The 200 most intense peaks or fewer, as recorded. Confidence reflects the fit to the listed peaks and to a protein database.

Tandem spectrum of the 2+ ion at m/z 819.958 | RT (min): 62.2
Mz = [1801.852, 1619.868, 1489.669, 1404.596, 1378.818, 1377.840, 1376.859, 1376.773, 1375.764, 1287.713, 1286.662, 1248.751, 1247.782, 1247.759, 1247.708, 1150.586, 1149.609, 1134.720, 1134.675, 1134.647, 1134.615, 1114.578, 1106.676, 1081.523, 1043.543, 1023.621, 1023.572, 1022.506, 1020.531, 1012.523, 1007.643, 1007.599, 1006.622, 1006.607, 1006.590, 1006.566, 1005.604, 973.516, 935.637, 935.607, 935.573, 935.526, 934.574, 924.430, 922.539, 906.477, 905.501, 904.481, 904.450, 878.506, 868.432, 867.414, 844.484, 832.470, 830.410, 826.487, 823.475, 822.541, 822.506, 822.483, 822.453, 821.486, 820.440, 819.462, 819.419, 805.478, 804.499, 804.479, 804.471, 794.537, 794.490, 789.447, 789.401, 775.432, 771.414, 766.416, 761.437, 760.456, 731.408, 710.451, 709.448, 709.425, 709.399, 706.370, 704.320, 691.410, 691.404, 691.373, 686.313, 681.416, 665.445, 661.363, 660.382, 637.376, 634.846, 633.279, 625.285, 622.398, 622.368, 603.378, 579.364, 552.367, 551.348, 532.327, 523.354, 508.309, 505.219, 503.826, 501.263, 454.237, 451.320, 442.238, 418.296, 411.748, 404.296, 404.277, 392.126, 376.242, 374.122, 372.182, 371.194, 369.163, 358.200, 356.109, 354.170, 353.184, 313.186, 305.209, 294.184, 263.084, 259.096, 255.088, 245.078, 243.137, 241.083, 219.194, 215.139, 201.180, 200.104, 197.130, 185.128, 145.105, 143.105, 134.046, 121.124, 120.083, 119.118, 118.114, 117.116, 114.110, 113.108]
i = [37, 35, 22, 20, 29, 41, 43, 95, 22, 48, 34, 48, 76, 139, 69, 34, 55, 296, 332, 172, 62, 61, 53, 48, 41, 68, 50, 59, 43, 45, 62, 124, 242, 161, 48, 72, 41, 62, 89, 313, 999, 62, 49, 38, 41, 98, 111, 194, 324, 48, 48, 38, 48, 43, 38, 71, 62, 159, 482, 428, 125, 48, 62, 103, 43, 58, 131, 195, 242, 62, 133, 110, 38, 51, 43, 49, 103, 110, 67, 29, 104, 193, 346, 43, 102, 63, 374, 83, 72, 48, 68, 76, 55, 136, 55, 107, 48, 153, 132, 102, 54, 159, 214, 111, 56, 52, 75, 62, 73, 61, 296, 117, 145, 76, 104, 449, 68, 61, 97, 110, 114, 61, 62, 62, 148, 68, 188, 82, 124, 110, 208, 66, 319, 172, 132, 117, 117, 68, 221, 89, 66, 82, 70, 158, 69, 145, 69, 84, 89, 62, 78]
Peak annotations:
113.108: tag reporter
114.110: tag reporter
117.116: tag reporter
118.114: tag reporter
119.118: tag reporter
134.046: y_1
245.078: y_2-H2O
263.084: y_2
313.186: int. IAQ
353.184: int. QLE-H2O
371.194: int. QLE
374.122: y_3-H2O
392.126: y_3
404.277: b_1
505.219: y_4
523.354: a_2
551.348: b_2
622.398: b_3
633.279: y_5
686.313: y_6-H2O
691.410: b_4-H2O
704.320: y_6
709.425: b_4
804.499: b_5-H2O
822.506: b_5
935.573: b_6
1006.622: b_7
1134.675: b_8
1247.759: b_9
Candidate: (+304.21)-VFASIIAQLEED (99%)
Chemical formula: C67[13C]7H119N16[15N]O24
Monoisotopic mass: 1637.8819 Da
Explained intensity: 31%
Bonds covered: 11 of 11
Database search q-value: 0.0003
Species: Arachis hypogaea
Neutral mass: 1637.901 Da
Residues the ladder does not order: none

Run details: The specimen is from Arachis hypogaea. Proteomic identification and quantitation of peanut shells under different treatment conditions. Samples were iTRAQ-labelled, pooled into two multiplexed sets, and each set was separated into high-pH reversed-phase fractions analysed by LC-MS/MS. Sample details: run type: fraction series; material: shell; extract: high-pH reversed-phase peptide fraction; itraq channels: mixed treatment conditions. Protease for the digest: trypsin. Which instrument? TripleTOF 5600.